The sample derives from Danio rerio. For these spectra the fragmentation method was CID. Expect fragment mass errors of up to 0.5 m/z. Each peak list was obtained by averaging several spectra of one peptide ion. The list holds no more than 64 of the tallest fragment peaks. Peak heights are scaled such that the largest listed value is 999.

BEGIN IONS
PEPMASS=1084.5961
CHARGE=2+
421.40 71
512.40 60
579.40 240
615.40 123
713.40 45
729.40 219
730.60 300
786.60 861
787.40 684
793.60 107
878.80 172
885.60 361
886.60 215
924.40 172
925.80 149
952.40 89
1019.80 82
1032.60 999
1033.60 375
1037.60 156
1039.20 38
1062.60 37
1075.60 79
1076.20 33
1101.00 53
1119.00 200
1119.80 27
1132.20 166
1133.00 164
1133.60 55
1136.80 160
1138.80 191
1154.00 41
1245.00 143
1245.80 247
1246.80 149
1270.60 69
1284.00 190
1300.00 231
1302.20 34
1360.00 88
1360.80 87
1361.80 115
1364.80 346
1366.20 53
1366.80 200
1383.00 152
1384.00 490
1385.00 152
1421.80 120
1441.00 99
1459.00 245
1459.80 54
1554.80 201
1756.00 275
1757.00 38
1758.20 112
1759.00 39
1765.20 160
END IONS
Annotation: 579.40 (b6-H2O); 615.40 (y5); 729.40 (y6); 786.60 (y7 or y14^2); 878.80 (y16^2); 885.60 (y8); 886.60 (y8 isotope); 924.40 (b9); 1032.60 (y9); 1033.60 (y9 isotope); 1037.60 (b10); 1075.60 (p-H2O^2); 1136.80 (b11); 1245.00 (y11); 1284.00 (b12); 1360.00 (y12); 1360.80 (y12 isotope); 1364.80 (b13-H2O); 1383.00 (b13); 1421.80 (b14-H2O); 1441.00 (y13-H2O); 1459.00 (y13); 1459.80 (y13 isotope); 1756.00 (y16); 1757.00 (y16 isotope)
Top candidate: LADLPSLVDLVFVGNPLEEK [99%]
Intensity explained: 55%; Protein: Dynein axonemal light chain 1 (dnal1, Q6DHB1); Protein positions: 136-155